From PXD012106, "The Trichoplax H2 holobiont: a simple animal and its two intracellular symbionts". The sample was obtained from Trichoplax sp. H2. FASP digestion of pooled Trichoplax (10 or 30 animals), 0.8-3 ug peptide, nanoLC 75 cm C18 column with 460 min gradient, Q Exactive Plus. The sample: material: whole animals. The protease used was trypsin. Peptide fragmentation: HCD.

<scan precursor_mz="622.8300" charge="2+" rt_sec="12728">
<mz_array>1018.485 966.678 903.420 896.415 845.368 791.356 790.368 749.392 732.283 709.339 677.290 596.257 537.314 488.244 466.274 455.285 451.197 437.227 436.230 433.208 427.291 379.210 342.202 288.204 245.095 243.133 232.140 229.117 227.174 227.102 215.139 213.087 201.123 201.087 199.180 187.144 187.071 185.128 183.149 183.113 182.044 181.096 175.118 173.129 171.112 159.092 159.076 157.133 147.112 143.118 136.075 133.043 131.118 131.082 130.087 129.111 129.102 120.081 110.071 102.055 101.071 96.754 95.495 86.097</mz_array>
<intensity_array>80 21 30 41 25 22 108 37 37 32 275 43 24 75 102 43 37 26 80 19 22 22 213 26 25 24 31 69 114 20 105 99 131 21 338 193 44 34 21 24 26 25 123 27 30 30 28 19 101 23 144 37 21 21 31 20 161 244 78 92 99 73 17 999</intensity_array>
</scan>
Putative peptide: LLDILPEC(+57.02)GSK
Confidence: almost certain, 99%
Close rivals: none
Elemental formula: C54H93N13O18S; Calculated mass: 1243.6482 Da; Error: -2.2 ppm; Cleavages seen: 6 of 10; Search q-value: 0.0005; Precursor neutral mass: 1243.645 Da; Order not fixed by the main ion series: P6-E7, C8-S10
Matched peaks: {"86.10": "immonium L/I", "102.06": "immonium E", "129.10": "y1-H2O", "130.09": "y1-NH3", "133.04": "immonium C(cam)", "147.11": "y1", "199.18": "a2", "227.10": "int PE", "227.17": "b2", "342.20": "b3", "427.29": "a4", "451.20": "y4", "455.29": "b4", "677.29": "y6", "790.37": "y7", "1018.49": "y9"}
Apparently also in the isolation window: IDQPDEDGVGELC(+57.02)GFGR [z=3] - y1 175.12, b2 229.12, y2 232.14, y3 379.21, y4 436.23, y5 596.26, y6 709.34